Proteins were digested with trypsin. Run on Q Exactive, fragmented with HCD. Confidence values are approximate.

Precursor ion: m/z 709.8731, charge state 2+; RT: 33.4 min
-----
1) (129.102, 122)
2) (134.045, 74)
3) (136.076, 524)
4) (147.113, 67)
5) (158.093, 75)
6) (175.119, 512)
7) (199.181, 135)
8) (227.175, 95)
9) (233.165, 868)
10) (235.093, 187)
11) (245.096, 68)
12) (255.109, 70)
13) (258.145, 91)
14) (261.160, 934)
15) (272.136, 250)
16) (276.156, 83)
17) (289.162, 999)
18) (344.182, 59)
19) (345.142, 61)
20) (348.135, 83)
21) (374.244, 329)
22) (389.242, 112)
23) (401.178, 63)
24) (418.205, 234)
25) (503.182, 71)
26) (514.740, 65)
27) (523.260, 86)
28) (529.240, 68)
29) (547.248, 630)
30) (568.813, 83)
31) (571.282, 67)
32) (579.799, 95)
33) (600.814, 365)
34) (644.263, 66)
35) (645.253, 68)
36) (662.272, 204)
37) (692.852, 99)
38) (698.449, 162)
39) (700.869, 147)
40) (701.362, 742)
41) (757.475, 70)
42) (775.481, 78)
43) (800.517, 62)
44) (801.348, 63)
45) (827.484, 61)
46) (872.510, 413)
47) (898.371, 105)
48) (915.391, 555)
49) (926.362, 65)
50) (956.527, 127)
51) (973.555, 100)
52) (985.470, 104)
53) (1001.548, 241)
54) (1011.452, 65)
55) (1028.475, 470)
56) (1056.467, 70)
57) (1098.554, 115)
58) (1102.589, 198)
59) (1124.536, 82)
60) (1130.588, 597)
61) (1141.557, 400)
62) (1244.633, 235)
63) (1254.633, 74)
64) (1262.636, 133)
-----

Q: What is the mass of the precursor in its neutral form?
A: (m/z − 1.00728) × 2 = 1417.732 Da.

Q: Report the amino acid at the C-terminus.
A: Arginine (R).

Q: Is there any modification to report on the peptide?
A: Yes, it is modified: deamidation on N7.

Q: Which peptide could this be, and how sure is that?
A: FLLINRN(deam)EENR
Confidence: secure

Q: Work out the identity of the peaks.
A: y1-NH3 at 158.093, y1 at 175.119, LL-CO internal at 199.181, LL internal at 227.175, a2 at 233.165, b2 at 261.160, y2-NH3 at 272.136, y2 at 289.162, b3 at 374.244, y3-NH3 at 401.178, y3 at 418.205, y8-NH3 2+ at 514.740, y8 2+ at 523.260, y4-H2O at 529.240, y4 at 547.248, y9-NH3 2+ at 571.282, y9 2+ at 579.799, y5-H2O at 644.263, y5-NH3 at 645.253, y5 at 662.272, precursor-H2O 2+ at 700.869, precursor-NH3 2+ at 701.362, b6 at 757.475, y6-NH3 at 801.348, b7 at 872.510, y7-NH3 at 915.391, a8 at 973.555, b8 at 1001.548, y8-NH3 at 1028.475, a9 at 1102.589, b9 at 1130.588, y9-NH3 at 1141.557, b10 at 1244.633, y10-NH3 at 1254.633

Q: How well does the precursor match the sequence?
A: A theoretical m/z of 709.8730 puts the error at +0.2 ppm.

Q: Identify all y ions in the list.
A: y1, y2, y3, y4, y5, y8 and y9.

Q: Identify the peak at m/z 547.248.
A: m/z 547.248 is y4: the last 4 residues (EENR), charge 1+.